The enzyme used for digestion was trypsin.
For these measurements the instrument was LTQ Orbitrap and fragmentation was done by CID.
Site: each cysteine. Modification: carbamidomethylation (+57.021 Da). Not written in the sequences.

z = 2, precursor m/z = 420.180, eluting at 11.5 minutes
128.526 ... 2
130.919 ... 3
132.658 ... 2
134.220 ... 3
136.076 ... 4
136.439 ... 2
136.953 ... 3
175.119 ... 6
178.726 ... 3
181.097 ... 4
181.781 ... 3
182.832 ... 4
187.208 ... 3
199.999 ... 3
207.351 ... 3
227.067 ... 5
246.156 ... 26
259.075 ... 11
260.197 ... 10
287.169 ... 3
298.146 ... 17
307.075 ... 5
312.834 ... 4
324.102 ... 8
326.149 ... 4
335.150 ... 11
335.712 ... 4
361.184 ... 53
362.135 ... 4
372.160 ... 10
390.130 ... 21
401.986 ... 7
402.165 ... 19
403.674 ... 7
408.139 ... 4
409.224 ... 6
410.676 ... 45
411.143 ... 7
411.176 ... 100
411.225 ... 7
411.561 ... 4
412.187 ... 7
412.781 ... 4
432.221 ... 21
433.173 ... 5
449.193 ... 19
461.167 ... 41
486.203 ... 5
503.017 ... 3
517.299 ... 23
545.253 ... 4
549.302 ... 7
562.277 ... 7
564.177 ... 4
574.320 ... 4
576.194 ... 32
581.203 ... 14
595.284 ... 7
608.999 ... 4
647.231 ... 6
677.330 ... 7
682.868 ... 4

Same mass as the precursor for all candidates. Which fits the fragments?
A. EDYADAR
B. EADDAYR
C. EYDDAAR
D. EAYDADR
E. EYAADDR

Result: A, EDYADAR. b and y ions matched in the spectrum: 7 for A, 2 for B, 4 for C, 2 for D and 1 for E.

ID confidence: 98%
Fragment assignments: 175.119 is y1; 246.156 is y2; 361.184 is y3; 432.221 is y4; 595.284 is y5; 298.146 is y5++; 408.139 is b3; 227.067 is b2-H2O; 390.130 is b3-H2O; 461.167 is b4-H2O; 576.194 is b5-H2O; 647.231 is b6-H2O; 411.176 is precursor-H2O++; 136.076 is immonium Y